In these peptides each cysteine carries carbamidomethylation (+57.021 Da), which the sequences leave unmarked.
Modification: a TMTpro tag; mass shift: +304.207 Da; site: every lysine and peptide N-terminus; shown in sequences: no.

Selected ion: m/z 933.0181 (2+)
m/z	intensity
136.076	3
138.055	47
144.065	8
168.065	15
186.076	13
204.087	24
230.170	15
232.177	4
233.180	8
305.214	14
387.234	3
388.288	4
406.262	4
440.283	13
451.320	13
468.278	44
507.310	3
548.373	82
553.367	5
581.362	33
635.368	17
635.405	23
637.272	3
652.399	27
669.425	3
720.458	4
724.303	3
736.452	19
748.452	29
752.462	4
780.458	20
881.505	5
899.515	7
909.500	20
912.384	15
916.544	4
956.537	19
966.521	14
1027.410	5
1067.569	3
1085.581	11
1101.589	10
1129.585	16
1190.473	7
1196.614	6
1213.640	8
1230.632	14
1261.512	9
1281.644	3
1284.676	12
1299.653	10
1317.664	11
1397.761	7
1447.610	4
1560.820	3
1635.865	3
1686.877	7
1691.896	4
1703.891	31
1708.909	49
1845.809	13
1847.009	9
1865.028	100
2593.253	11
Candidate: YLAQEGYTSPK, probability 0.99
Modifications: only the fixed ones
Molecular formula: C73[13C]14H135N15[15N]4O25
Calculated monoisotopic mass: 1864.0228 Da
Precursor mass error: -0.6 ppm
Share of listed intensity explained: 60%
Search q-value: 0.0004
Precursor neutral mass: 1864.022 Da
Stretches of unproven order: none
Annotation: 136.076 = Imm-Y | 305.214 = whole tag | 440.283 = a1 | 451.320 = y1 | 468.278 = b1 | 548.373 = y2 | 553.367 = a2 | 581.362 = b2 | 635.405 = y3 | 652.399 = b3 | 736.452 = y4 | 752.462 = a4 | 780.458 = b4 | 881.505 = y5-H2O | 899.515 = y5 | 909.500 = b5 | 956.537 = y6 | 966.521 = b6 | 1067.569 = y7-H2O | 1085.581 = y7 | 1101.589 = a7 | 1129.585 = b7 | 1196.614 = y8-NH3 | 1213.640 = y8 | 1230.632 = b8 | 1284.676 = y9 | 1299.653 = b9-H2O | 1317.664 = b9 | 1397.761 = y10 | 1865.028 = parent

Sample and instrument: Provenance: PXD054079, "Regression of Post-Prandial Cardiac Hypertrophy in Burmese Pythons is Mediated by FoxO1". Species of origin: Python bivittatus. Conditions of this sample: material: heart ventricle tissue; mixed: pooled feeding timepoints (TMT multiplex). The protein sample was treated with trypsin for digestion. The experiment used Q Exactive HF-X as its mass spectrometer. The peak lists were processed by MaxQuant, which moves fragments of known charge to their 1+ m/z.